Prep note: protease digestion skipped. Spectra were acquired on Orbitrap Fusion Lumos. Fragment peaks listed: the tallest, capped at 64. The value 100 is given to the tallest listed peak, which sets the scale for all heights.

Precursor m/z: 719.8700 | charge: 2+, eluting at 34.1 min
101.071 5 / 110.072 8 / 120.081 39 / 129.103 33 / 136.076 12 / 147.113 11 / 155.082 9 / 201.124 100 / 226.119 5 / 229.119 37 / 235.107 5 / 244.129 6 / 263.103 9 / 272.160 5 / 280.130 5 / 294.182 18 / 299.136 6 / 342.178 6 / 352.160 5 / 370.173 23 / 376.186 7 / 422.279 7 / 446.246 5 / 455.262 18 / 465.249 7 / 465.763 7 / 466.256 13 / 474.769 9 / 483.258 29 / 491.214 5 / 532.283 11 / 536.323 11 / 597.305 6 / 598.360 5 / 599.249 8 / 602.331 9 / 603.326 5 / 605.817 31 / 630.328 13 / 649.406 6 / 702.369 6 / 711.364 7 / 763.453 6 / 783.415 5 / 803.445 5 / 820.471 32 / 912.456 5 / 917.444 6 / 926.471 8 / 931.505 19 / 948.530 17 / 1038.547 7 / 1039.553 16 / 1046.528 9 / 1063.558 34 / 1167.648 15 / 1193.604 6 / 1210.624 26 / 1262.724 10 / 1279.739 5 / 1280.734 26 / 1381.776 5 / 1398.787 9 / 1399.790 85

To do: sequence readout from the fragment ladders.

Precursor neutral mass is 1437.725 Da (m/z 719.8700, charge state 2+).

Here is the y series, read from the C-terminus and starting from water plus a proton (19.018):
y1 147.113: +128.095 = K
y2 294.182: +147.069 = F
y3 422.279: +128.097 = K
y4 536.323: +114.044 = N
y5 649.406: +113.083 = L/I
y6 763.453: +114.047 = N
y7 820.471: +57.018 = G
y8 948.530: +128.059 = Q
y9 1063.558: +115.028 = D
y10 1210.624: +147.066 = F
The whole peptide (MH+) lies 228.11 above the last y ion, matching a gap, perhaps D + L/I, or E + V, or M + P

b ions: N-terminus first, starting mass one proton (1.007):
b2 229.119: +228.112 = a gap, perhaps D + L/I, or E + V, or M + P
b3 376.186: +147.067 = F
b4 491.214: +115.028 = D

Putting the steps together: [gap 228.112]FDQGNLNKFK. This is not a full sequence. I and L are not distinguished.

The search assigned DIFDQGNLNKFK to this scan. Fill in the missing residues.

The gap of 228.112 is DI, calculated 228.111.
Whole peptide: calculated 1437.725 Da, measured 1437.725.

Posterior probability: 0.99
Peaks accounted for: 201.124 is a2 | 120.081 is imm. F | 229.119 is b2 | 1063.558 is y9 | 129.103 is y1-H2O | 820.471 is y7 | 605.817 is y10^2 | 1210.624 is y10 | 931.505 is y8-NH3 | 294.182 is y2 | 948.530 is y8 | 466.256 is y8-NH3^2 | 532.283 is y9^2 | 147.113 is y1 | 536.323 is y4 | 474.769 is y8^2 | 263.103 is int(FD) | 1046.528 is y9-NH3 | 422.279 is y3 | 711.364 is p-NH3^2 | 376.186 is b3 | 763.453 is y6 | 597.305 is y10-NH3^2 | 342.178 is int(NLN) | 1193.604 is y10-NH3 | 649.406 is y5 | 803.445 is y7-NH3 | 491.214 is b4 | 235.107 is int(FD-CO) | 101.071 is imm. Q